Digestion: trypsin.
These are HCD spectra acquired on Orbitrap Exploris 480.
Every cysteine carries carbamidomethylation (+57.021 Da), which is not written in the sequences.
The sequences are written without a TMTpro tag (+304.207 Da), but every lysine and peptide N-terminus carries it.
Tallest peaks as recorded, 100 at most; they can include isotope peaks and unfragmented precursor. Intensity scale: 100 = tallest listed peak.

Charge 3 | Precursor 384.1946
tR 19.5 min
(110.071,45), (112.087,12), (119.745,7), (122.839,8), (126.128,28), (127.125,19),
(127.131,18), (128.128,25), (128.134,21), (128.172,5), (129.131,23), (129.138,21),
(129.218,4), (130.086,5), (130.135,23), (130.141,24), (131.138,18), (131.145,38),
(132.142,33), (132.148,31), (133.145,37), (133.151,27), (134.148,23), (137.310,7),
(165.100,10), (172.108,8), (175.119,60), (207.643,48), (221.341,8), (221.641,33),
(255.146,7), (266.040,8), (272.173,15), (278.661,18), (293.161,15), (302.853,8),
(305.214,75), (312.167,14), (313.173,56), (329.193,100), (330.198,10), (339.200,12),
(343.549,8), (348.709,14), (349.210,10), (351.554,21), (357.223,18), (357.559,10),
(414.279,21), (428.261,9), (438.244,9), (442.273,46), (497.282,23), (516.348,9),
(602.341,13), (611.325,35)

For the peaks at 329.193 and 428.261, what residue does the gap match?
The gap is 99.068, which matches valine (V), residue mass 99.068.

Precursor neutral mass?
1149.562 Da, where the mass equals 3 times (m/z − 1.00728).

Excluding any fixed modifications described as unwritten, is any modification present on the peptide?
Yes. Reportable: phosphorylation on S3.

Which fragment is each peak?
175.119 y1 +R, 329.193 y3 +PG, 165.100 y3++, 428.261 y4 +V, 442.273 b1 +H, 221.641 b1++, 278.661 b2++ +N, 312.167 y3-NH3, 497.282 y5-H3PO4, 611.325 y6-H3PO4, 313.173 b3-H3PO4++, 414.279 a1, 110.071 H immonium, 112.087 R-NH3 immonium, 305.214 tag ion, 126.128 reporter, 127.125 reporter, 127.131 reporter, 128.128 reporter, 128.134 reporter, 129.131 reporter, 129.138 reporter, 130.135 reporter, 130.141 reporter, 131.138 reporter, 131.145 reporter, 132.142 reporter, 132.148 reporter, 133.145 reporter, 133.151 reporter, 134.148 reporter, 330.198 y3 13C

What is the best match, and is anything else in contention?
HNS[Phospho]VPGR (0.98)